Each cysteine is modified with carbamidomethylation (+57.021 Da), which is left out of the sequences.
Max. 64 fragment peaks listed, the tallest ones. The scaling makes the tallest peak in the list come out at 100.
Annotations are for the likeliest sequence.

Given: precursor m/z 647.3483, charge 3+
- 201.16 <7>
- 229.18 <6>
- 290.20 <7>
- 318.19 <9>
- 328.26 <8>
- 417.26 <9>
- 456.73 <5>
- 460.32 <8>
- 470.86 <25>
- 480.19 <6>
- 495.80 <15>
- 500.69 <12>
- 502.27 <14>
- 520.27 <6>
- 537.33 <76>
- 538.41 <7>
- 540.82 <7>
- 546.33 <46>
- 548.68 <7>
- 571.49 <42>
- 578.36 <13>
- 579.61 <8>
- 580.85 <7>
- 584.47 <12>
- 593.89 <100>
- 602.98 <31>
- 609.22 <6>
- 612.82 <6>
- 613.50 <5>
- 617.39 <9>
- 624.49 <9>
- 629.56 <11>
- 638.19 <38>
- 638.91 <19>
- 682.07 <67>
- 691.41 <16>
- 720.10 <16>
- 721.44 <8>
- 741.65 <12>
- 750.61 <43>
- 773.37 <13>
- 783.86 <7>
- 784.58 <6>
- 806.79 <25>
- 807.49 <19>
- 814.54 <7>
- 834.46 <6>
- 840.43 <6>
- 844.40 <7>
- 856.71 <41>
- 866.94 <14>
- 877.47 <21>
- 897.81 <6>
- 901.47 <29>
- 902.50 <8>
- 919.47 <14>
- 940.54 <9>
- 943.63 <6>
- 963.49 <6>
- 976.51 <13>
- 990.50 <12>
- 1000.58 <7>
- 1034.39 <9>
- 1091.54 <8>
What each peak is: 201.16 = a2, 229.18 = b2, 328.26 = b3, 470.86 = b9++, 500.69 = y11++ or y16+++, 502.27 = y5, 520.27 = b10++, 571.49 = y18+++, 578.36 = b5, 584.47 = b12++, 609.22 = y19+++, 612.82 = b13++, 617.39 = y6, 624.49 = y14-H2O++, 682.07 = y15++, 720.10 = b15++, 750.61 = y16++, 773.37 = y8, 783.86 = b17++, 806.79 = y17++, 840.43 = b18++, 844.40 = y9, 856.71 = y18++, 901.47 = y10, 902.50 = y10 M+1, 940.54 = b9, 1000.58 = y11
Peptide candidates:
* DIVLHPGAHVGAGVDAGINK 99%
PTMs: none
Molecular formula: C85H138N26O26
Theoretical neutral mass: 1939.0276 Da
Precursor error: -2.3 ppm
Intensity explained: 43%
From protein: Probable endonuclease 4 (nfo, A6QHA0)
Organism: Staphylococcus aureus
Observed mass: 1939.023 Da
Stretches of unproven order: P6-H9, A16-G17, N19-K20

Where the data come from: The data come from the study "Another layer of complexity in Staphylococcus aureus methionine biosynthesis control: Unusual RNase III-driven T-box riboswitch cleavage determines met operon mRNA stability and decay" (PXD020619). The specimen is from Staphylococcus aureus subsp. aureus str. Newman. Conditions of this sample: strain: Newman; material: cells; medium: chemically defined medium without methionine; treatment: methionine addition after methionine deprivation; dose: 10 mM methionine; time: 60 min after methionine addition; method: Orbitrap Elite, label-free. The digest was prepared with trypsin. Fragmentation type: CID. Fragment masses are of low resolution, good to about 0.5 m/z.